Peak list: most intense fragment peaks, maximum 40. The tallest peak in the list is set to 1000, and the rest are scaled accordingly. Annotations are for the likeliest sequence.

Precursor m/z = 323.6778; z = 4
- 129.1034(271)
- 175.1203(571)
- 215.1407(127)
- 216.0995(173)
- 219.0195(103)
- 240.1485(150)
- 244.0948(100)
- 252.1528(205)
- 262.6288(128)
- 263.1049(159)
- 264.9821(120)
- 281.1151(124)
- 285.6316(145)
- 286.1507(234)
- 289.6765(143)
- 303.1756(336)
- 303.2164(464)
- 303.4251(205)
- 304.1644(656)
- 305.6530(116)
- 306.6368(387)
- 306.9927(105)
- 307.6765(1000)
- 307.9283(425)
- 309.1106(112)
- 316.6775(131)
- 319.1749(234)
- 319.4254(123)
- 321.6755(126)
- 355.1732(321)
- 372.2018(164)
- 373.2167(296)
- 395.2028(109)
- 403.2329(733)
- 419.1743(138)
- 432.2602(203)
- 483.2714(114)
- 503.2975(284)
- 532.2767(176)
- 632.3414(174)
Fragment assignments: {"175.1203": "y1", "303.2164": "y2", "432.2602": "y3", "503.2975": "y4", "252.1528": "y4^2", "632.3414": "y5", "316.6775": "y5^2", "373.2167": "y6^2", "419.1743": "b3", "395.2028": "b6^2", "240.1485": "b2-64", "355.1732": "b3-64", "483.2714": "b4-64", "321.6755": "b5-18^2", "307.6765": "precursor-64^4", "319.1749": "precursor-18^4", "307.9283": "precursor-64^4 isotope", "319.4254": "precursor-18^4 isotope"}
Potential peptides:
  RM(ox)DKLEAEKR (confidence 99%)
Mods: oxidation on M2 | Elemental formula: C52H94N18O18S | Mass error: +8.2 ppm | Cleavages seen: 7 of 9 | Species: Homo sapiens | Measured neutral mass: 1290.682 Da | Order not fixed by the main ion series: R1-D3

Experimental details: In terms of species, the sample is from Homo sapiens. Digest: trypsin. Fragment ions were generated by HCD.